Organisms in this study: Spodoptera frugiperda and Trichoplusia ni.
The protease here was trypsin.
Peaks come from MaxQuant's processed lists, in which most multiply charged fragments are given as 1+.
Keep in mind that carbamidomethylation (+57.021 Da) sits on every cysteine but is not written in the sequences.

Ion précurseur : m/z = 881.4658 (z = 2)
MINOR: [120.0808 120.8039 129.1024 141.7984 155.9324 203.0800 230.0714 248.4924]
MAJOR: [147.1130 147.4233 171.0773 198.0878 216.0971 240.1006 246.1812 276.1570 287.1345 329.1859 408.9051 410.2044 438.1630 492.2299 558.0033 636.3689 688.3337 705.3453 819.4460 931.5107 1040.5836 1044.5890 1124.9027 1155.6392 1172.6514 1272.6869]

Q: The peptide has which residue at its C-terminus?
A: Residue: lysine (K).

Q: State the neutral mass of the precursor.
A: In daltons, 1760.917, from (m/z − 1.00728) × 2.

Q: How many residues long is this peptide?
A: It has 16 residues.

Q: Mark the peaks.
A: 147.1130 [y_1]; 276.1570 [y_2]; 492.2299 [y_4]; 705.3453 [y_6]; 931.5107 [y_8]; 1044.5890 [y_9]; 1172.6514 [y_10]; 636.3689 [y_11++]; 216.0971 [b_2]; 129.1024 [y_1-H2O]; 1155.6392 [y_10-NH3]; 198.0878 [b_2-H2O]

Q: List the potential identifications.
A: QSSSTVQLLINVSEEK - almost certain